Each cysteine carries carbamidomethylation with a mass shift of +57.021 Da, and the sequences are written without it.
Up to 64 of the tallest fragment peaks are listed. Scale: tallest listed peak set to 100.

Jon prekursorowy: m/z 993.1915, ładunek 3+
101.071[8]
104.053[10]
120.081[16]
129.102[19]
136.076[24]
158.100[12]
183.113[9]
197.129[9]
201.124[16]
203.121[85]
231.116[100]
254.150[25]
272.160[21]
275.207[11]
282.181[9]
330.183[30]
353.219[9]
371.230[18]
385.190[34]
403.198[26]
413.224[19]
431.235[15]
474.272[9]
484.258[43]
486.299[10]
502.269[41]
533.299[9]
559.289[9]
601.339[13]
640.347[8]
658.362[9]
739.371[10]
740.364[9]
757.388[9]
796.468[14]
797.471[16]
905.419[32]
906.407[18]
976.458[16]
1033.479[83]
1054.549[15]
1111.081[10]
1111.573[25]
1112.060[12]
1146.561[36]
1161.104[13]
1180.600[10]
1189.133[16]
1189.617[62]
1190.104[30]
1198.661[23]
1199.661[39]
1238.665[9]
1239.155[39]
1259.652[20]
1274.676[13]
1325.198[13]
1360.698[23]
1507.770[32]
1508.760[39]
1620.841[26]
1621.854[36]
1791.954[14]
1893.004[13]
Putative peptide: MVVTAVGVNSQTGIIFTLLGAGGEEEEKK, 0.99
Modifications: none | Molecular formula: C130H217N33O44S | Calculated mass: 2976.5478 Da | Backbone bonds with an ion: 17 of 28 | Observed mass: 2976.553 Da
Annotated peaks: 101.071: imm. Q | 104.053: imm. M | 120.081: imm. F | 129.102: y1-18 | 183.113: internal-VT-18 | 201.124: internal-VT | 203.121: a2 | 231.116: b2 | 254.150: internal-VTA-18 | 272.160: internal-VTA | 275.207: y2 | 330.183: b3 | 371.230: internal-VVTA | 413.224: b4-18 | 431.235: b4 | 474.272: a5 | 484.258: b5-18 | 502.269: b5 | 533.299: y4 | 601.339: b6 | 640.347: b7-18 | 658.362: b7 | 905.419: y8 | 976.458: y9 | 1033.479: y10 | 1111.081: y21^2 | 1111.573: y21^2 13C | 1146.561: y11 | 1180.600: y23-17^2 | 1189.133: y23^2 | 1238.665: y24^2 | 1259.652: y12 | 1360.698: y13 | 1507.770: y14 | 1508.760: y14 13C | 1620.841: y15 | 1621.854: y15 13C

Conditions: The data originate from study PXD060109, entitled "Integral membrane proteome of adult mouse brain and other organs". Sample from Mus musculus. Sample details: genotype: wild type; material: forebrain; extract: integral membrane fraction (carbonate-extracted); time: adult. The proteins had been digested by trypsin.